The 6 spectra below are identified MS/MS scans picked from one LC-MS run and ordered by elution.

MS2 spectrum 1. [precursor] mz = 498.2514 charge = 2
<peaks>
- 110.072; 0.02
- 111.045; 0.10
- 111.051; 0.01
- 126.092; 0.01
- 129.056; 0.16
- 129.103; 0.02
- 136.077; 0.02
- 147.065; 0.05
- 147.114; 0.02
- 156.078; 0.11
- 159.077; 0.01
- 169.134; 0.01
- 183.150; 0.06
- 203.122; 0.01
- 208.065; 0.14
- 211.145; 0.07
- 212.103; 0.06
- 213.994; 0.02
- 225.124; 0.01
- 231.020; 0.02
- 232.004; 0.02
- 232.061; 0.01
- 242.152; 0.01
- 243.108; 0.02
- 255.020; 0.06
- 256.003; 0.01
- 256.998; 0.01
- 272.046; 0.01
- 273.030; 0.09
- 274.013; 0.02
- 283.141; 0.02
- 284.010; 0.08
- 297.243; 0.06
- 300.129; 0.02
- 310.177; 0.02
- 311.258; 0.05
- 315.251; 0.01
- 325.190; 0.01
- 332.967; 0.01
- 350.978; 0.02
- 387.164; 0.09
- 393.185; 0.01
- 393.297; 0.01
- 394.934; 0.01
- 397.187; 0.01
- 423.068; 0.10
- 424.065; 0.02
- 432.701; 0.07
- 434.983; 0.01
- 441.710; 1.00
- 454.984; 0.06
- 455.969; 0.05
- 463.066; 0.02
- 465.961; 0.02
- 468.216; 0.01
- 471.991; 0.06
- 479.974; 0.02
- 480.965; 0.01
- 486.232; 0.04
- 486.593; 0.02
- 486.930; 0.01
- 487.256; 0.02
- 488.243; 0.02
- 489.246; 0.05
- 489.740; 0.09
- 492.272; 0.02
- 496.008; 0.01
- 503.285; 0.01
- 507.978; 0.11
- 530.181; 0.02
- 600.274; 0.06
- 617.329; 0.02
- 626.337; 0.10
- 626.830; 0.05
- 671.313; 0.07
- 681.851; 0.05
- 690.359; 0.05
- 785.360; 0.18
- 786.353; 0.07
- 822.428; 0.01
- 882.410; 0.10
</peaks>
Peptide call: IPNANVSGSH
Match confidence: very strong
Close rivals: none
Ions assigned: immonium H = 110.072 | y(1) = 156.078 | a(2) = 183.150 | b(2) = 211.145 | int(PN) = 212.103 | y(2) = 243.108 | int(PNA) = 283.141 | y(3) = 300.129 | b(3) = 325.190 | y(4) = 387.164 | y(8)++ = 393.185 | int(PNAN) = 397.187 | y(9)-H2O++ = 432.701 | y(9)++ = 441.710 | y(5)-H2O = 468.216 | y(5) = 486.232 | p-H2O++ = 489.246 | p-NH3++ = 489.740 | y(6) = 600.274 | y(7) = 671.313 | y(8) = 785.360 | y(9) = 882.410

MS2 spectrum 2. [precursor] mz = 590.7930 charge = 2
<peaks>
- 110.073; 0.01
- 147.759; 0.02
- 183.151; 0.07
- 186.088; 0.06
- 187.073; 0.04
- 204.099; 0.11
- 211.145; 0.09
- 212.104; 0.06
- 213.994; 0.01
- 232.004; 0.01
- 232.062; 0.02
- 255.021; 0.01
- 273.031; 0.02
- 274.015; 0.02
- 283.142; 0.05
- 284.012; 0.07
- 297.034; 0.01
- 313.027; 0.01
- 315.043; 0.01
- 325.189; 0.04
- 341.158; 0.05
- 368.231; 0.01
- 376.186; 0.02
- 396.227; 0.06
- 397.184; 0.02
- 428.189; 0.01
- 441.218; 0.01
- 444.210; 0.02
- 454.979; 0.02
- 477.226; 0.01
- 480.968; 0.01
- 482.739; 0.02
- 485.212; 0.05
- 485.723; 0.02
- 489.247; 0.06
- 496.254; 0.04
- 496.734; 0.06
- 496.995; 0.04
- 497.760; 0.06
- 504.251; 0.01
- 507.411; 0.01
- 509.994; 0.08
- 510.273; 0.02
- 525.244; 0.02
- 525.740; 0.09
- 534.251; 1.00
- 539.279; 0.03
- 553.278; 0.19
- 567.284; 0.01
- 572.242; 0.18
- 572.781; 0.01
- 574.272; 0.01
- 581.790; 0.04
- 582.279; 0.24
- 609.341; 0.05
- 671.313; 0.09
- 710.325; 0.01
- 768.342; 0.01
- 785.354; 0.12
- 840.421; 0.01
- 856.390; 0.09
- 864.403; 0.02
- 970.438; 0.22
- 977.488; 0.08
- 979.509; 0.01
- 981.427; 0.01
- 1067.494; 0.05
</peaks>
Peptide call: IPNANVSGSHQG
Match confidence: very strong
Close rivals: none
Ions assigned: immonium H = 110.073 | a(2) = 183.151 | y(2)-H2O = 186.088 | y(2)-NH3 = 187.073 | y(2) = 204.099 | b(2) = 211.145 | int(PN) = 212.104 | int(PNA) = 283.142 | b(3) = 325.189 | y(3) = 341.158 | a(4) = 368.231 | b(4) = 396.227 | int(PNAN) = 397.184 | y(4) = 428.189 | y(5) = 485.212 | y(10)++ = 485.723 | b(10)++ = 489.247 | int(PNANV) = 496.254 | b(5) = 510.273 | y(11)-H2O++ = 525.244 | y(11)-NH3++ = 525.740 | y(11)++ = 534.251 | b(11)++ = 553.278 | y(6) = 572.242 | p-H2O++ = 581.790 | p-NH3++ = 582.279 | b(6) = 609.341 | y(7) = 671.313 | y(8)-NH3 = 768.342 | y(8) = 785.354 | b(9) = 840.421 | y(9) = 856.390 | y(10) = 970.438 | b(10) = 977.488 | y(11) = 1067.494

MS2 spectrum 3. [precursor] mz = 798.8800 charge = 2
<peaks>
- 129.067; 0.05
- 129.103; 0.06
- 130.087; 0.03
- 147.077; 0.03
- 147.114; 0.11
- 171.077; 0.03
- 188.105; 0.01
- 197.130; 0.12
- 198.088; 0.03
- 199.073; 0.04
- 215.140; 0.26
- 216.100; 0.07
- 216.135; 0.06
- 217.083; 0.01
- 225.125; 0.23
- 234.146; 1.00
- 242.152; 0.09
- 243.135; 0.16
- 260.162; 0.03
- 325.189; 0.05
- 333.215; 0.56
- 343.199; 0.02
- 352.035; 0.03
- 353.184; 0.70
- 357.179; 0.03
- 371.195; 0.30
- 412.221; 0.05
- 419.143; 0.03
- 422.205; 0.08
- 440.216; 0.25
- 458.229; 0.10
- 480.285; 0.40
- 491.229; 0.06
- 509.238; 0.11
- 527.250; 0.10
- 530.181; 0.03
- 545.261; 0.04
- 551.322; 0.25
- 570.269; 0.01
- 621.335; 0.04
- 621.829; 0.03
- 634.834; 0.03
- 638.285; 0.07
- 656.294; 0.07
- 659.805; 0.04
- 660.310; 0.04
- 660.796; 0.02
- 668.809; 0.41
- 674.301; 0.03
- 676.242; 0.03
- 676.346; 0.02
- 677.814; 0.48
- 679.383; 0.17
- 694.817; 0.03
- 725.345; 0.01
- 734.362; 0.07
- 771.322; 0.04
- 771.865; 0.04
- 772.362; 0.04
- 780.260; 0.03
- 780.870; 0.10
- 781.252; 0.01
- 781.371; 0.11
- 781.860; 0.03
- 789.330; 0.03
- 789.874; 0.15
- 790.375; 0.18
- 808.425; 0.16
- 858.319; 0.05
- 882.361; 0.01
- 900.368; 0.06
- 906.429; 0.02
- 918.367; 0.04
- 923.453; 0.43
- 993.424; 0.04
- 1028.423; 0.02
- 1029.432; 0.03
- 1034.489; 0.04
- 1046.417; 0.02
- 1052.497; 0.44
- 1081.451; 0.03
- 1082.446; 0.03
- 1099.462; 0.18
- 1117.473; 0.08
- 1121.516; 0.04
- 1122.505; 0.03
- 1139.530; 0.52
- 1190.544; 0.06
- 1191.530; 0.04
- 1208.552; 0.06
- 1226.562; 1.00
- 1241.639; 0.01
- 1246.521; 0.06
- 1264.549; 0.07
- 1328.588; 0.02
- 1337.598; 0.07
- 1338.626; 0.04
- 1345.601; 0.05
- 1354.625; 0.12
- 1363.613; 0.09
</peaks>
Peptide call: Q(deam)LQSSEDEQAFVSK
Match confidence: very strong
Close rivals: none
Ions assigned: y(1)-H2O = 129.103 | y(1)-NH3 = 130.087 | y(1) = 147.114 | int(QS-CO) = 188.105 | int(QS-H2O) = 198.088 | int(SE-H2O) = 199.073 | a(2) = 215.140 | int(QS) = 216.100 | y(2)-H2O = 216.135 | int(SE) = 217.083 | b(2)-H2O = 225.125 | y(2) = 234.146 | int(LQ) = 242.152 | b(2) = 243.135 | y(3) = 333.215 | a(3) = 343.199 | b(3)-H2O = 353.184 | b(3) = 371.195 | int(SSED) = 419.143 | b(4)-H2O = 440.216 | b(4) = 458.229 | y(4) = 480.285 | b(5)-H2O = 527.250 | b(5) = 545.261 | y(5) = 551.322 | y(10)++ = 570.269 | b(6)-H2O = 656.294 | y(12)-H2O++ = 668.809 | b(6) = 674.301 | y(12)++ = 677.814 | y(6) = 679.383 | y(13)-H2O++ = 725.345 | y(13)++ = 734.362 | b(7)-H2O = 771.322 | b(7) = 789.330 | p-H2O++ = 789.874 | p-H2O++ isotope = 790.375 | y(7) = 808.425 | b(8)-H2O = 900.368 | y(8)-NH3 = 906.429 | b(8) = 918.367 | y(8) = 923.453 | b(9)-H2O = 1028.423 | b(9)-H2O isotope = 1029.432 | y(9)-H2O = 1034.489 | y(9) = 1052.497 | b(10)-H2O = 1099.462 | b(10) = 1117.473 | y(10)-H2O = 1121.516 | y(10)-NH3 = 1122.505 | y(10) = 1139.530 | y(11)-H2O = 1208.552 | y(11) = 1226.562 | b(11)-H2O = 1246.521 | b(11) = 1264.549 | y(12)-NH3 = 1337.598 | b(12)-H2O = 1345.601 | y(12) = 1354.625 | b(12) = 1363.613

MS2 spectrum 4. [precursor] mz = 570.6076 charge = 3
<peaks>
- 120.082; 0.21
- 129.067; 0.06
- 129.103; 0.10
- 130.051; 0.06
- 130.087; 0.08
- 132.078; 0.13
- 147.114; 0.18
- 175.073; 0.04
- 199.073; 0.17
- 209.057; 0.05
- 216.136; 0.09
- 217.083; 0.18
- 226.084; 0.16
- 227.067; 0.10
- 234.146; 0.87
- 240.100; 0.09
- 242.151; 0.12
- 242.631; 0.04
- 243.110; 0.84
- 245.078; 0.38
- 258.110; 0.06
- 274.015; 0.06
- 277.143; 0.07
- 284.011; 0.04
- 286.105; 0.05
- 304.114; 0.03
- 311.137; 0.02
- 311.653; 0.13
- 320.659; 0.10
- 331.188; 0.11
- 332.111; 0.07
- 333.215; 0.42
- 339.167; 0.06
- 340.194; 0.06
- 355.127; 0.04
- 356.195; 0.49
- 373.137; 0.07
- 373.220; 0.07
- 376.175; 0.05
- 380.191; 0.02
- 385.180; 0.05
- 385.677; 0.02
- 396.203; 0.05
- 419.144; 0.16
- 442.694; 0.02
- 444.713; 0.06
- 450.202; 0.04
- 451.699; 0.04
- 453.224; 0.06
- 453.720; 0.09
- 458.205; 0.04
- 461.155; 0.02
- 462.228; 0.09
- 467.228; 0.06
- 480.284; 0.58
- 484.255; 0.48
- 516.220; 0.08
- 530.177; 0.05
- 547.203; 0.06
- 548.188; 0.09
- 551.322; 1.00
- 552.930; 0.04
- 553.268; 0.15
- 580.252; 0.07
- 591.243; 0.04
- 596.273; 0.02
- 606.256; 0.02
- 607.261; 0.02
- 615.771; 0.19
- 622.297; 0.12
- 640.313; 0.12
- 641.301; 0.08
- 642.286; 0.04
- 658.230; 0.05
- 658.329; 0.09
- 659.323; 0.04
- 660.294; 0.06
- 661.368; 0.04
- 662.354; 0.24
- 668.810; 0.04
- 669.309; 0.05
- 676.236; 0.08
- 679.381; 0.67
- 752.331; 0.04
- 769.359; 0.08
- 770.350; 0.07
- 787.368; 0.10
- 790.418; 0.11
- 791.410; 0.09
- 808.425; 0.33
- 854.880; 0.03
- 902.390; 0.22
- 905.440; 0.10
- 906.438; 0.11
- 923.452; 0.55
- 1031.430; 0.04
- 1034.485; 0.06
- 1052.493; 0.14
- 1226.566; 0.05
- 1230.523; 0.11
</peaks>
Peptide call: NQLQSSEDEQAFVSK
Match confidence: very strong
Close rivals: none
Ions assigned: immonium F = 120.082 | y(1)-H2O = 129.103 | y(1)-NH3 = 130.087 | y(1) = 147.114 | int(SS) = 175.073 | int(SE-H2O) = 199.073 | y(2)-H2O = 216.136 | int(SE) = 217.083 | b(2)-NH3 = 226.084 | int(ED-H2O) = 227.067 | y(2) = 234.146 | int(EQ-H2O) = 240.100 | int(QL) = 242.151 | b(2) = 243.110 | int(ED) = 245.078 | int(EQ) = 258.110 | int(SSE-H2O) = 286.105 | int(SSE) = 304.114 | y(6)-H2O++ = 331.188 | int(SED) = 332.111 | y(3) = 333.215 | b(3)-NH3 = 339.167 | y(6)++ = 340.194 | int(DEQ-H2O) = 355.127 | b(3) = 356.195 | int(DEQ) = 373.137 | y(7)-NH3++ = 396.203 | int(SSED) = 419.144 | y(8)-H2O++ = 453.224 | y(8)-NH3++ = 453.720 | int(SEDE) = 461.155 | y(8)++ = 462.228 | b(4)-NH3 = 467.228 | y(4) = 480.284 | b(4) = 484.255 | y(5) = 551.322 | b(6)-H2O = 640.313 | y(6)-H2O = 661.368 | y(6)-NH3 = 662.354 | y(12)-H2O++ = 668.810 | y(12)-H2O++ isotope = 669.309 | y(6) = 679.381 | b(7)-H2O = 769.359 | b(7) = 787.368 | y(7)-H2O = 790.418 | y(7) = 808.425 | b(8) = 902.390 | y(8)-H2O = 905.440 | y(8)-H2O isotope = 906.438 | y(8) = 923.452 | b(9) = 1031.430 | y(9)-H2O = 1034.485 | y(9) = 1052.493 | y(11) = 1226.566 | b(11) = 1230.523

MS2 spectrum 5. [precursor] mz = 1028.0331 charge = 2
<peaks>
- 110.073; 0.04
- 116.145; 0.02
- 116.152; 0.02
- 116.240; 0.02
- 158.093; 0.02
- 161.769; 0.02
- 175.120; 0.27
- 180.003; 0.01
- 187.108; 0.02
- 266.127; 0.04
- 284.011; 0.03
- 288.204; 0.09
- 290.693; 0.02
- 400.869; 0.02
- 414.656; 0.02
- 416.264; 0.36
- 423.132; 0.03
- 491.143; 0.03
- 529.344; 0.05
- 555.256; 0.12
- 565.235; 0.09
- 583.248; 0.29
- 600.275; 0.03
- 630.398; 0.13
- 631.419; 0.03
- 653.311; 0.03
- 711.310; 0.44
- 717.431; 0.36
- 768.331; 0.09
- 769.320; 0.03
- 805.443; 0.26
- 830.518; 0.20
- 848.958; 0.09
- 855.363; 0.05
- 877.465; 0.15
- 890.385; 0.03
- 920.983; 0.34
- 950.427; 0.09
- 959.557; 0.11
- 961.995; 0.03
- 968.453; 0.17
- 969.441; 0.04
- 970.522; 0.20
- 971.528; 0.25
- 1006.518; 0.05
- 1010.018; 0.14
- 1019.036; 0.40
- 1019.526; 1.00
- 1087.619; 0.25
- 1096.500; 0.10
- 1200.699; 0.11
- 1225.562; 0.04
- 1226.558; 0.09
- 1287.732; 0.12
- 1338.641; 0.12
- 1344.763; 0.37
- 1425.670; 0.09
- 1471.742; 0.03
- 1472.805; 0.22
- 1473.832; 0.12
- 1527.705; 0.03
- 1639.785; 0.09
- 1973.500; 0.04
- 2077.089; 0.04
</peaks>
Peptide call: N(deam)VSGSHQGSIQELSTIQIR
Match confidence: very strong
Close rivals: none
Ions assigned: immonium H = 110.073 | y(1)-NH3 = 158.093 | y(1) = 175.120 | a(2) = 187.108 | int(HQ) = 266.127 | y(2) = 288.204 | y(3) = 416.264 | y(4) = 529.344 | a(6) = 555.256 | b(6)-H2O = 565.235 | b(6) = 583.248 | y(5) = 630.398 | b(7) = 711.310 | y(6) = 717.431 | b(8) = 768.331 | y(14)++ = 805.443 | y(7) = 830.518 | y(15)++ = 848.958 | b(9) = 855.363 | y(16)++ = 877.465 | y(17)++ = 920.983 | b(10)-H2O = 950.427 | y(8) = 959.557 | y(18)-NH3++ = 961.995 | b(10) = 968.453 | y(18)++ = 970.522 | p-H2O++ = 1019.036 | p-NH3++ = 1019.526 | y(9) = 1087.619 | b(11) = 1096.500 | y(10) = 1200.699 | b(12) = 1225.562 | y(11) = 1287.732 | b(13) = 1338.641 | y(12) = 1344.763 | b(14) = 1425.670 | y(13) = 1472.805 | b(16) = 1639.785

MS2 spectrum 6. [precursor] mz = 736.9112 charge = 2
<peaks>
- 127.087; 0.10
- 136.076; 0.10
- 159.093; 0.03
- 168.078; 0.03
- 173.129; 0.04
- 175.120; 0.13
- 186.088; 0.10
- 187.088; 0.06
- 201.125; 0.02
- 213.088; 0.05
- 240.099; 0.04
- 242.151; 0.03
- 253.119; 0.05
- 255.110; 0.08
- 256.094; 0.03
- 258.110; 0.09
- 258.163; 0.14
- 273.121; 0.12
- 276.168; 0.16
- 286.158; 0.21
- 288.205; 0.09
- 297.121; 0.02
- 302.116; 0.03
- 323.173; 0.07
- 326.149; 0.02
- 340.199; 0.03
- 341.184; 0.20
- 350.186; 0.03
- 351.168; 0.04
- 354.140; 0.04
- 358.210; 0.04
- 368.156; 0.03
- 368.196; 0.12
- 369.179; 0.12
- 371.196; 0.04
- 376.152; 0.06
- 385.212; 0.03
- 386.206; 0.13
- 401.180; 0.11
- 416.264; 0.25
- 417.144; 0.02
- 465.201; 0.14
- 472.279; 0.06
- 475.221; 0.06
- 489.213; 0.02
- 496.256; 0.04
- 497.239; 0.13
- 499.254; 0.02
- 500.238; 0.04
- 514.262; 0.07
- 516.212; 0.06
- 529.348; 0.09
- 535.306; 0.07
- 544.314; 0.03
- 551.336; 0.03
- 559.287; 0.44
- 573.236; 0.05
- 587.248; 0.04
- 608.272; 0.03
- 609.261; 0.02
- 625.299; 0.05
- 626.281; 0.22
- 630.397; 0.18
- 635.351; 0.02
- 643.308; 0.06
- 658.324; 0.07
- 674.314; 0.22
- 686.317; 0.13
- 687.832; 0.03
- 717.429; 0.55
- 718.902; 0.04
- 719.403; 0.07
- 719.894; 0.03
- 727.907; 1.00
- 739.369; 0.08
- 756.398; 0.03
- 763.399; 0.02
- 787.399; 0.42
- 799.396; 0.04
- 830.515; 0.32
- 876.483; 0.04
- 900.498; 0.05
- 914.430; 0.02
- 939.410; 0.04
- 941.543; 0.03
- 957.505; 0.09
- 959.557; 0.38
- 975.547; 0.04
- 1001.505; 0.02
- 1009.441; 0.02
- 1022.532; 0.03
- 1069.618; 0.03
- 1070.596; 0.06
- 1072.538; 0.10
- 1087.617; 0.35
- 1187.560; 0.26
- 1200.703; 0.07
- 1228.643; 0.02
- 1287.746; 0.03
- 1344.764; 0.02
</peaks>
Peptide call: QGSIQELSTIQIR
Match confidence: very strong
Close rivals: none
Ions assigned: b(2)-H2O = 168.078 | int(SI-CO) = 173.129 | y(1) = 175.120 | b(2) = 186.088 | int(SI) = 201.125 | int(QE-H2O) = 240.099 | int(IQ) = 242.151 | b(3)-H2O = 255.110 | b(3)-NH3 = 256.094 | int(QE) = 258.110 | b(3) = 273.121 | y(2) = 288.205 | a(4) = 358.210 | b(4)-H2O = 368.196 | b(4)-NH3 = 369.179 | int(IQE) = 371.196 | b(4) = 386.206 | y(3) = 416.264 | b(5)-H2O = 496.256 | b(5)-NH3 = 497.239 | b(5) = 514.262 | y(4) = 529.348 | y(9)-H2O++ = 535.306 | y(9)++ = 544.314 | b(6)-H2O = 625.299 | b(6)-NH3 = 626.281 | y(5) = 630.397 | b(6) = 643.308 | y(6) = 717.429 | p-H2O++ = 727.907 | b(7)-NH3 = 739.369 | b(7) = 756.398 | y(7) = 830.515 | y(8)-H2O = 941.543 | y(8) = 959.557 | y(9)-NH3 = 1070.596 | y(9) = 1087.617 | y(10) = 1200.703 | y(11) = 1287.746 | y(12) = 1344.764

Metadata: Sample organism: Homo sapiens. Fragmentation was carried out by HCD.